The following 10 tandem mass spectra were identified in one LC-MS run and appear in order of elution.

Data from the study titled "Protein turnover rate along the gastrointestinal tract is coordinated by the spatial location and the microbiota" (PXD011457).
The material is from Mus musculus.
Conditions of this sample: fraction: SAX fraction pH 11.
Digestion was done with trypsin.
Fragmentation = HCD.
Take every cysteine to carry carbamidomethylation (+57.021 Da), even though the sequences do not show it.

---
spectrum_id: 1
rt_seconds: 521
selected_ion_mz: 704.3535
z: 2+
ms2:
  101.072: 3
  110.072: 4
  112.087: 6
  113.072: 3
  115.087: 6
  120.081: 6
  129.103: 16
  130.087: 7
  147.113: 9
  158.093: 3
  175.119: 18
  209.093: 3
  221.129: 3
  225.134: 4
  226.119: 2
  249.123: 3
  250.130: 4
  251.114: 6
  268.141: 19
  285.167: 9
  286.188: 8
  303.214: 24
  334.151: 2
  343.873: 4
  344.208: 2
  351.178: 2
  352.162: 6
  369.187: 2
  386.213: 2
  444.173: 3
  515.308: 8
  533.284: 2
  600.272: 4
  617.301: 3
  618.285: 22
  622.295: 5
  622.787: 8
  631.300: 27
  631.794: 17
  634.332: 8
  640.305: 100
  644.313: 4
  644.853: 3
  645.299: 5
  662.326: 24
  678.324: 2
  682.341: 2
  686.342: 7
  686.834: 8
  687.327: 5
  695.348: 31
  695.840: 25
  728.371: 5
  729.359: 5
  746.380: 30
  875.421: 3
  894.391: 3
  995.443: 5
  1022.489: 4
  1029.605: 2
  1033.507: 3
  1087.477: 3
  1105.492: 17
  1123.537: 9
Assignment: QRTFEPSSGDRK
Confidence: 99%
Assignments: 101.072 [a1]; 112.087 [Imm-R-NH3]; 120.081 [Imm-F]; 129.103 [y1-H2O]; 130.087 [y1-NH3]; 147.113 [y1]; 221.129 [int(TF-CO)]; 249.123 [int(TF)]; 268.141 [b2-NH3]; 285.167 [b2]; 286.188 [y2-NH3]; 303.214 [y2]; 369.187 [b3-NH3]; 386.213 [b3]; 444.173 [int(PSSGD)]; 533.284 [b4]; 600.272 [int(PSSGDR)]; 622.295 [b11-H2O 2+]; 622.787 [b11-NH3 2+]; 631.300 [b11 2+]; 634.332 [a5]; 644.313 [b5-H2O]; 645.299 [b5-NH3]; 662.326 [b5]; 695.348 [parent-H2O 2+]; 695.840 [parent-NH3 2+]; 728.371 [y7-H2O]; 729.359 [y7-NH3]; 746.380 [y7]; 875.421 [y8]; 1022.489 [y9]; 1087.477 [b10-H2O]; 1105.492 [b10]; 1123.537 [y10]

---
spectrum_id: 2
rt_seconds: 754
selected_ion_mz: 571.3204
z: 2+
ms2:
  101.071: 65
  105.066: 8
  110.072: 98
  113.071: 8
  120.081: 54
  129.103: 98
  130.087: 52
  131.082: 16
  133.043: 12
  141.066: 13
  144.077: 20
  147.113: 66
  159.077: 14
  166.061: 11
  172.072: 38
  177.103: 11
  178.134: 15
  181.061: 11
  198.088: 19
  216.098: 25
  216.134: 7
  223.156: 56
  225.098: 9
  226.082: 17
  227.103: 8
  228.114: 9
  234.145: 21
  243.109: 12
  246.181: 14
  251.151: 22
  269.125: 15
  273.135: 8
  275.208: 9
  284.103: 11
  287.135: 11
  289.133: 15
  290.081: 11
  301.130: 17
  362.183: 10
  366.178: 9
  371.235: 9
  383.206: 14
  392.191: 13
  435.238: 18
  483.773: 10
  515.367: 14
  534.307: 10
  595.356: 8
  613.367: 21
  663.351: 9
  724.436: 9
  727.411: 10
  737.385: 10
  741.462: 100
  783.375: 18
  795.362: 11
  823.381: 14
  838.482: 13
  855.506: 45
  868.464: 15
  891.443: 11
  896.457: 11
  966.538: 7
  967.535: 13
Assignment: ASQNPERIVK
Confidence: 99%
Assignments: 101.071 [Imm-Q]; 129.103 [y1-H2O]; 130.087 [y1-NH3]; 131.082 [a2]; 141.066 [b2-H2O]; 147.113 [y1]; 159.077 [b2]; 246.181 [y2]; 269.125 [b3-H2O]; 287.135 [b3]; 371.235 [y6 2+]; 383.206 [int(PER)]; 392.191 [b7 2+]; 483.773 [y8-NH3 2+]; 515.367 [y4]; 595.356 [int(PERIV)]; 724.436 [y6-NH3]; 741.462 [y6]; 783.375 [b7]; 838.482 [y7-NH3]; 855.506 [y7]; 868.464 [a8]; 896.457 [b8]; 966.538 [y8-NH3]

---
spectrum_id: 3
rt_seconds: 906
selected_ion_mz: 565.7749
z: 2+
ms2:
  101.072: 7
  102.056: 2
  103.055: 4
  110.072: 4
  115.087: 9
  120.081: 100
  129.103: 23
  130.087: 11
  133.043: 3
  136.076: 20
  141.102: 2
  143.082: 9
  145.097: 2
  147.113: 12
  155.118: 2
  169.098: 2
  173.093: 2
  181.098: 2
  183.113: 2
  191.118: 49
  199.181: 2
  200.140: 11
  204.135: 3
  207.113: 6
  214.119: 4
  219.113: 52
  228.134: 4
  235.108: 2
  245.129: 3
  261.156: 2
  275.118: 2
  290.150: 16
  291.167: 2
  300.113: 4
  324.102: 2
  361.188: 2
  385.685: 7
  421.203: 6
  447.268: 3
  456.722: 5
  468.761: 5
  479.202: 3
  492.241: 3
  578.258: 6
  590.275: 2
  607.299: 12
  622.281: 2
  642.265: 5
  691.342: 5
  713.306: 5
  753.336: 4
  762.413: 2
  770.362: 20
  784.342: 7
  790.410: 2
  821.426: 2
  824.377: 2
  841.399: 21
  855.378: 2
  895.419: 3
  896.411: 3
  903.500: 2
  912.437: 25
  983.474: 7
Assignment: FAAAYCRSGK
Confidence: 99%
Assignments: 115.087 [int(AA-CO)]; 120.081 [Imm-F]; 129.103 [y1-H2O]; 130.087 [y1-NH3]; 133.043 [Imm-C(cam)]; 136.076 [Imm-Y]; 143.082 [int(AA)]; 147.113 [y1]; 191.118 [a2]; 204.135 [y2]; 207.113 [int(AY-CO)]; 214.119 [int(AAA)]; 219.113 [b2]; 235.108 [int(AY)]; 290.150 [b3]; 291.167 [y3]; 324.102 [int(YC)]; 361.188 [b4]; 385.685 [y6 2+]; 421.203 [y7 2+]; 447.268 [y4]; 456.722 [y8 2+]; 492.241 [y9 2+]; 590.275 [y5-NH3]; 607.299 [y5]; 753.336 [y6-NH3]; 770.362 [y6]; 824.377 [y7-NH3]; 841.399 [y7]; 912.437 [y8]; 983.474 [y9]

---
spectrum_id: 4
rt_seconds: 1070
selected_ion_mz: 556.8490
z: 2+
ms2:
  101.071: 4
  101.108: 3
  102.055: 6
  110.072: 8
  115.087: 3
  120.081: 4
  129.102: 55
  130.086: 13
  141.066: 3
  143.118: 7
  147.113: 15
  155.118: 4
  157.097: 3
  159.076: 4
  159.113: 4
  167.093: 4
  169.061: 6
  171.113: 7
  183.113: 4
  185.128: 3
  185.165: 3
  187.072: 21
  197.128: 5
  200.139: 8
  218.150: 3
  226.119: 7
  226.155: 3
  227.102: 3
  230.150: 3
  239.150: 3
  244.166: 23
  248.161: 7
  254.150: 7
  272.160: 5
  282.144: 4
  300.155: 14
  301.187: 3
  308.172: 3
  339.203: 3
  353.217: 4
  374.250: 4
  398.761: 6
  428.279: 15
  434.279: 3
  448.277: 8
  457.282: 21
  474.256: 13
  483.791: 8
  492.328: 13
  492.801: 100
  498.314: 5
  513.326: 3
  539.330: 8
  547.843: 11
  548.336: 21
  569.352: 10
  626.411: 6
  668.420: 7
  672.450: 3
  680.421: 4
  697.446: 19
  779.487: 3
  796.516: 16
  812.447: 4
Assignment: EGIVALRRAK
Confidence: 99%
Assignments: 101.108 [Imm-K]; 102.055 [a1]; 129.102 [y1-H2O]; 130.086 [y1-NH3]; 147.113 [y1]; 159.076 [a2]; 169.061 [b2-H2O]; 187.072 [b2]; 200.139 [y2-H2O]; 218.150 [y2]; 272.160 [a3]; 282.144 [b3-H2O]; 300.155 [b3]; 374.250 [y3]; 398.761 [y7-NH3 2+]; 448.277 [b8 2+]; 483.791 [b9 2+]; 492.328 [y9 2+]; 513.326 [y4-NH3]; 547.843 [parent-H2O 2+]; 548.336 [parent-NH3 2+]; 626.411 [y5-NH3]; 697.446 [y6-NH3]; 796.516 [y7-NH3]

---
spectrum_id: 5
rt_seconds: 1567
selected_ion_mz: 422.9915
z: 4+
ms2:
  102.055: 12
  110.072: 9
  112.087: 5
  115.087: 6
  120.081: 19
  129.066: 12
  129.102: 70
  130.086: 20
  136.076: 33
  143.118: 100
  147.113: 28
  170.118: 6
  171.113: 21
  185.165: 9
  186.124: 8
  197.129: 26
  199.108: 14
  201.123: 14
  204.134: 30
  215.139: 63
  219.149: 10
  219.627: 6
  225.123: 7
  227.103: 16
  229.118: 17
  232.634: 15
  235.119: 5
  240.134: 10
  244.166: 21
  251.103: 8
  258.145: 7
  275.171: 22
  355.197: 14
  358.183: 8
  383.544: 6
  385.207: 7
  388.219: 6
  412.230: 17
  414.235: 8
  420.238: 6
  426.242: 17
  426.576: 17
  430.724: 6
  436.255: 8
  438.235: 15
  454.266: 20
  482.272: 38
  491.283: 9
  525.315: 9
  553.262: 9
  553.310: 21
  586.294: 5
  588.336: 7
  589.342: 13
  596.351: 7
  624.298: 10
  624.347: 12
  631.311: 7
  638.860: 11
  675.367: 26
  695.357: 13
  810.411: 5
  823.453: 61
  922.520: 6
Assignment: AVEIPEKVPHSQARK
Confidence: 99%
Assignments: 102.055 [Imm-E]; 110.072 [Imm-H]; 112.087 [Imm-R-NH3]; 129.102 [y1-H2O]; 130.086 [y1-NH3]; 143.118 [a2]; 147.113 [y1]; 171.113 [b2]; 355.197 [int(PEK)]; 412.230 [y7 2+]; 426.242 [y11 3+]; 426.576 [y11 3+ M+1]; 454.266 [int(PEKV)]; 589.342 [y5]; 638.860 [y11 2+]; 823.453 [y7]; 922.520 [y8]

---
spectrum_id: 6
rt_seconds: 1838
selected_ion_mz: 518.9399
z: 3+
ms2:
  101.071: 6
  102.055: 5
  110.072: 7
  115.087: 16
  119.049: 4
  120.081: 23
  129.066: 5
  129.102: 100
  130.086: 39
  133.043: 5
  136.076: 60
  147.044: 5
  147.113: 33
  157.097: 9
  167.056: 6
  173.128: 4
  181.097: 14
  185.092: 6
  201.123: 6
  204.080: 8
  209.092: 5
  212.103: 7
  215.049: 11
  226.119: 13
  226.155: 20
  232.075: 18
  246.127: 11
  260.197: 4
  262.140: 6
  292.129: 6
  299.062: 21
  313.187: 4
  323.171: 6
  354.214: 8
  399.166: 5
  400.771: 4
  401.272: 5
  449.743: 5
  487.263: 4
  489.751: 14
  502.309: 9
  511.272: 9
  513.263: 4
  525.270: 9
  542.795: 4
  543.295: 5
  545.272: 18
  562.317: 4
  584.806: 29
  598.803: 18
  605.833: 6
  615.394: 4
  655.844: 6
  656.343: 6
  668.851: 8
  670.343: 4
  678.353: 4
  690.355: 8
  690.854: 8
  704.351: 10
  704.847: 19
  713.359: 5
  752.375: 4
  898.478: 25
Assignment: ACISPKPQKPWDK
Confidence: 99%
Assignments: 101.071 [Imm-Q]; 129.102 [y1-H2O]; 130.086 [y1-NH3]; 133.043 [Imm-C(cam)]; 147.113 [y1]; 204.080 [a2]; 232.075 [b2]; 262.140 [y2]; 313.187 [int(SPK)]; 354.214 [int(KPQ)]; 399.166 [int(PWD)]; 449.743 [y7 2+]; 513.263 [parent-NH3 3+]; 545.272 [y4]; 562.317 [y9 2+]; 605.833 [y10 2+]; 656.343 [y5-NH3]; 752.375 [int(PQKPWD)]; 898.478 [y7]

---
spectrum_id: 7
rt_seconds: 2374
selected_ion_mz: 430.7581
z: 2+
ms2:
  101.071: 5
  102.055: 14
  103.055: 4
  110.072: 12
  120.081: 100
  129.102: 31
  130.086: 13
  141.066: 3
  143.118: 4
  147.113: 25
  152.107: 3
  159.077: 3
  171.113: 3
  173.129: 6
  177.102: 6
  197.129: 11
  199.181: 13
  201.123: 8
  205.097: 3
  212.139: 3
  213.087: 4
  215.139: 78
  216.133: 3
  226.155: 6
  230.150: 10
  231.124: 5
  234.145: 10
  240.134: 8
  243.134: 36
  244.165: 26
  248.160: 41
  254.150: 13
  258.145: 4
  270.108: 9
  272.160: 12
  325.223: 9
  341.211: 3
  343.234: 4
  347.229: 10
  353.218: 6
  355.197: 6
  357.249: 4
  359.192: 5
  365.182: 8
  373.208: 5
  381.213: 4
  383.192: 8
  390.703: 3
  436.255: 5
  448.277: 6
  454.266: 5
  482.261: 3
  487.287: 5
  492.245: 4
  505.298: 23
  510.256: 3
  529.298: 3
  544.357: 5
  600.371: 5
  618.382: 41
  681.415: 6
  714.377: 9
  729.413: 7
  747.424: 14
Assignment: LELGTVTK
Confidence: 99%
Assignments: 102.055 [Imm-E]; 129.102 [y1-H2O]; 130.086 [y1-NH3]; 141.066 [int(GT-H2O)]; 143.118 [int(LG-CO)]; 147.113 [y1]; 159.077 [int(GT)]; 171.113 [int(LG)]; 173.129 [int(TV-CO)]; 201.123 [int(TV)]; 215.139 [a2]; 230.150 [y2-H2O]; 240.134 [int(GTV-H2O)]; 243.134 [b2]; 248.160 [y2]; 254.150 [int(LGT-H2O)]; 258.145 [int(GTV)]; 272.160 [int(LGT)]; 347.229 [y3]; 359.192 [int(GTVT)]; 448.277 [y4]; 487.287 [y5-H2O]; 505.298 [y5]; 600.371 [y6-H2O]; 618.382 [y6]; 729.413 [y7-H2O]; 747.424 [y7]

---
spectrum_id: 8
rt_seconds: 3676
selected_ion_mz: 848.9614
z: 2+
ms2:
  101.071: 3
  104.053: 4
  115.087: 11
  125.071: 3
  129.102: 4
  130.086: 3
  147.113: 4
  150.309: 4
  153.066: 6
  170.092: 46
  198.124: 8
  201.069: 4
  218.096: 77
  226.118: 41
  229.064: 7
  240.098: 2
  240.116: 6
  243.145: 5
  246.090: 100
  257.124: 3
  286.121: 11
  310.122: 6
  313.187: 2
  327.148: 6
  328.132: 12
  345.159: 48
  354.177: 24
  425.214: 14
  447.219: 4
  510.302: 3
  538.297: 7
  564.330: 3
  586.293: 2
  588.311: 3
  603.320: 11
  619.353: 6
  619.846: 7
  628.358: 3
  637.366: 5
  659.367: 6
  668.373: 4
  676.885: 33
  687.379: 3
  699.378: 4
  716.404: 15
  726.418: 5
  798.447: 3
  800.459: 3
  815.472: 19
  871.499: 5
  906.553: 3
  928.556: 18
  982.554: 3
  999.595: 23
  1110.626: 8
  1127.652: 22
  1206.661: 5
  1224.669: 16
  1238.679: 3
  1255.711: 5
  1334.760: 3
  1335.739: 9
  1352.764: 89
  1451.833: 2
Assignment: NMVPQQALVIRNGEK
Confidence: 99%
Assignments: 101.071 [Imm-Q]; 104.053 [Imm-M]; 129.102 [y1-H2O]; 130.086 [y1-NH3]; 147.113 [y1]; 198.124 [int(PQ-CO)]; 218.096 [a2]; 226.118 [int(PQ)]; 229.064 [b2-NH3]; 246.090 [b2]; 257.124 [int(QQ)]; 313.187 [int(QAL)]; 327.148 [b3-H2O]; 328.132 [b3-NH3]; 345.159 [b3]; 354.177 [int(PQQ)]; 425.214 [int(PQQA)]; 447.219 [y4]; 538.297 [int(PQQAL)]; 564.330 [y10 2+]; 586.293 [y5-NH3]; 603.320 [y5]; 619.353 [y11-H2O 2+]; 619.846 [y11-NH3 2+]; 628.358 [y11 2+]; 637.366 [int(PQQALV)]; 668.373 [y12-NH3 2+]; 676.885 [y12 2+]; 699.378 [y6-NH3]; 716.404 [y6]; 726.418 [y13 2+]; 798.447 [y7-NH3]; 815.472 [y7]; 928.556 [y8]; 999.595 [y9]; 1110.626 [y10-NH3]; 1127.652 [y10]; 1238.679 [y11-NH3]; 1255.711 [y11]; 1334.760 [y12-H2O]; 1335.739 [y12-NH3]; 1352.764 [y12]; 1451.833 [y13]

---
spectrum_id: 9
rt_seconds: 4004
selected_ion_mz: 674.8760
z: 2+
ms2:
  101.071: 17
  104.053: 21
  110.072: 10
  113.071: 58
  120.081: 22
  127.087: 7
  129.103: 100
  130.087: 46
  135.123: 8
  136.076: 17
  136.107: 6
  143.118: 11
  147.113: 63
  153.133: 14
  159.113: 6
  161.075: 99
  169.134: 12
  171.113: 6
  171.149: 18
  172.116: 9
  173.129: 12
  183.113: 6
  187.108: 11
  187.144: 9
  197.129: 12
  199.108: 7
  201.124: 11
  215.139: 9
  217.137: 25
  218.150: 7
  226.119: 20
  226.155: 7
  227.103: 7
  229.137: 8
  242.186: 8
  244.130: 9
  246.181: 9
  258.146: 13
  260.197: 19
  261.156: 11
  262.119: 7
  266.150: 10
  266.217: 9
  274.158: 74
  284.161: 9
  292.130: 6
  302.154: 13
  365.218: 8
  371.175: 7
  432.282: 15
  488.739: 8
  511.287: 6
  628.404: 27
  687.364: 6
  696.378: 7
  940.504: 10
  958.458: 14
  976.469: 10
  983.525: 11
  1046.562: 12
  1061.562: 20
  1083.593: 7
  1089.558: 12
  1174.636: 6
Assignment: KRAAEMMASLLK
Confidence: 90%
Assignments: 104.053 [Imm-M]; 129.103 [y1-H2O]; 130.087 [y1-NH3]; 147.113 [y1]; 242.186 [y2-H2O]; 260.197 [y2]; 488.739 [b9 2+]; 687.364 [b6]; 958.458 [b9-H2O]; 976.469 [b9]; 1061.562 [a10]; 1089.558 [b10]

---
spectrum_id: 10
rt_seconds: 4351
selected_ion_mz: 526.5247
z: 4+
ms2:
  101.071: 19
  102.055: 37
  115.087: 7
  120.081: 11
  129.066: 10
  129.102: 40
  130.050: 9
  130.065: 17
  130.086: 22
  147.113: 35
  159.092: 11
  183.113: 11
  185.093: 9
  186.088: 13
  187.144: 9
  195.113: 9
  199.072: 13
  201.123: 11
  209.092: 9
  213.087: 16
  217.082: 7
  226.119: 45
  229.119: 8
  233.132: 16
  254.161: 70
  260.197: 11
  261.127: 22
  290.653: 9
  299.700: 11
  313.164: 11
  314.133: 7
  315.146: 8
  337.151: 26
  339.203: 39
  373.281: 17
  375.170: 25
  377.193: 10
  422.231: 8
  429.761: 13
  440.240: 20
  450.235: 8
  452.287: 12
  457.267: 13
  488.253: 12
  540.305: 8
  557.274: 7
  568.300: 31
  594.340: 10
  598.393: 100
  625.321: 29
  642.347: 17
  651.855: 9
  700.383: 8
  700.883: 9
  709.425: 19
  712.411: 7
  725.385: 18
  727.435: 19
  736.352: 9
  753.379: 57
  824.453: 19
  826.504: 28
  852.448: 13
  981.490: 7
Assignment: M(ox)INLSEPDTIDERAINKK
Confidence: 90%
Assignments: 102.055 [Imm-E]; 129.102 [y1-H2O]; 130.086 [y1-NH3]; 147.113 [y1]; 233.132 [a2]; 261.127 [b2]; 375.170 [b3]; 429.761 [y7 2+]; 488.253 [b4]; 557.274 [b5-H2O]; 594.340 [y10 2+]; 651.855 [y11 2+]; 700.383 [y12 2+]; 700.883 [y12 2+ M+1]